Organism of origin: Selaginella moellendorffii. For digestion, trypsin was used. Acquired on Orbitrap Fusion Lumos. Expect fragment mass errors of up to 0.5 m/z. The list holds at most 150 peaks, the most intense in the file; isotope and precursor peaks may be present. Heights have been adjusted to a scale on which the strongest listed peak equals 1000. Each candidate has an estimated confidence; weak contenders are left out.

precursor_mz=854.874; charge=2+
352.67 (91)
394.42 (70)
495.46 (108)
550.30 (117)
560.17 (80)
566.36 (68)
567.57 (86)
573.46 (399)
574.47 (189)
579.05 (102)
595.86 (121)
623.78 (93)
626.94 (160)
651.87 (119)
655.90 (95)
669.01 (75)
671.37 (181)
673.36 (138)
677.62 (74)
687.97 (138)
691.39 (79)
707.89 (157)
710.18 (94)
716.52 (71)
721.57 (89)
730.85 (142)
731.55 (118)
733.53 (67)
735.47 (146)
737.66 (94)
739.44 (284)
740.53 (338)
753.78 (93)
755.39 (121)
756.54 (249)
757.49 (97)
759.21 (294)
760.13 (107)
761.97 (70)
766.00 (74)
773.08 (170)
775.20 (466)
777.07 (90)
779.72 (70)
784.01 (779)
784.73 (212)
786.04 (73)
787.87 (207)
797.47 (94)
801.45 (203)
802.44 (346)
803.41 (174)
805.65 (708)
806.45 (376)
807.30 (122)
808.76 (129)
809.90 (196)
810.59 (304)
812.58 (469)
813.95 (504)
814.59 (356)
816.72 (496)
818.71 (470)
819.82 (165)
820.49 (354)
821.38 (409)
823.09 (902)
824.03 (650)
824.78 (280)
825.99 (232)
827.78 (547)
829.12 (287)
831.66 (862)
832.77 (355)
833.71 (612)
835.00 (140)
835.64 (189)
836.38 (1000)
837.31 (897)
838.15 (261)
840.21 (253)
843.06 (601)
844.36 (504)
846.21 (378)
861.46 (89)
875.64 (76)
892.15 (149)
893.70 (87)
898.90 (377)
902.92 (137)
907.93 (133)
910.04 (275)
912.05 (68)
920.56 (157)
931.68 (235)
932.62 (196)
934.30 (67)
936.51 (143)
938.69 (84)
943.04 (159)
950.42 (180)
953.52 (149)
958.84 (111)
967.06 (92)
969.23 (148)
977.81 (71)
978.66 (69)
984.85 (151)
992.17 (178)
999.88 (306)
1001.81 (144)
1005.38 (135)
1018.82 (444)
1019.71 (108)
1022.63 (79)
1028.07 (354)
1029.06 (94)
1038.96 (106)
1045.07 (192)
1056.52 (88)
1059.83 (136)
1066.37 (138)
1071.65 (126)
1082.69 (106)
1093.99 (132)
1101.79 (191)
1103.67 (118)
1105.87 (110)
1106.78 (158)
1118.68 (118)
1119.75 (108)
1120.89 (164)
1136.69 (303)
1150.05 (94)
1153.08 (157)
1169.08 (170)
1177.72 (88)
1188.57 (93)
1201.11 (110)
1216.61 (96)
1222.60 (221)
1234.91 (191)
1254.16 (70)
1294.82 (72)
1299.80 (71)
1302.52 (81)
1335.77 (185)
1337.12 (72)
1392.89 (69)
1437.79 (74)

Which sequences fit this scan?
{"AASSGTDTSDGGEGGGGGIR": "very strong, 99%"}

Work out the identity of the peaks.
y_7	573.46
y_7 isotope	574.47
b_8	691.39
y_17++	740.53
y_18++	784.01
y_10	816.72
precursor-H2O++	846.21
b_10-H2O	875.64
b_10	893.70
y_11	931.68
y_12	1018.82
y_12 isotope	1019.71
b_13-H2O	1118.68
b_13	1136.69
y_14	1234.91
y_15	1335.77
y_16	1392.89

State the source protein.
Uncharacterized protein (SELMODRAFT_117118, D8SHV2), residues 6 to 25.

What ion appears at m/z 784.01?
The ion y_18++ gives the peak at m/z 784.01; it corresponds to the last 18 residues (SSGTDTSDGGEGGGGGIR), charge 2+.

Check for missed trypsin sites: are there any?
Zero missed sites.